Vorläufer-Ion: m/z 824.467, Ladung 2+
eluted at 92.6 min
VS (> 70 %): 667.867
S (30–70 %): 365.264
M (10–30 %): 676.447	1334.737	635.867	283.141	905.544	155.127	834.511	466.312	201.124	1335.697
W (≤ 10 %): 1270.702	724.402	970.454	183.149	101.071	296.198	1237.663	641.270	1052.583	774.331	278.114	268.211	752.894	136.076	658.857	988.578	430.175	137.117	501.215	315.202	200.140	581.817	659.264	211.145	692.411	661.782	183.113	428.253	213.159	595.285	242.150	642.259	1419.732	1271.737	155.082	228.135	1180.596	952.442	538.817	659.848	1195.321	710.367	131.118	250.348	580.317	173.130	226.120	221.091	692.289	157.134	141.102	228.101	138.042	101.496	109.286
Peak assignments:
Imm-Q 101.071
y1-H2O+ 137.117
internal PG 155.082
y1+ 155.127
a2+ 173.130
b2-H2O+ 183.113
internal LP-CO 183.149
b2+ 201.124
internal LP 211.145
y2+ 268.211
internal PGQ 283.141
b3-H2O+ 296.198
y3+ 365.264
internal PGQM[Oxidation] 430.175
y4+ 466.312
internal PGQM[Oxidation]A 501.215
y11-H2O++ 581.817
y13-CH4SO++ 635.867
y13-H2O++ 658.857
y13++ 667.867
y6+ 676.447
y14-CH4SO++ 692.411
y14++ 724.402
y8+ 834.511
y9+ 905.544
y10+ 1052.583
y12+ 1237.663
y13+ 1334.737
Top candidate: ISLPGQM[Oxidation]AGTPITPLK[Label:13C(6)15N(2)]
Probability correct: 0.99
Modifications: oxidation on M7 and a heavy SILAC label on K16 | Chemical formula: C67[13C]6H126N16[15N]2O22S | Calculated mass: 1646.9157 Da | Matched intensity: 66% | Backbone bonds with an ion: 11 of 15 | Organism: Homo sapiens

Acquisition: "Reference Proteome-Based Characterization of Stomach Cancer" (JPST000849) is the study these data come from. The sample material stems from Homo sapiens. Sample conditions: strain: MKN-45; material: cells; health: stomach cancer; fraction: fraction 7. Cleaved with trypsin. Instrument: Q Exactive; fragmentation: HCD.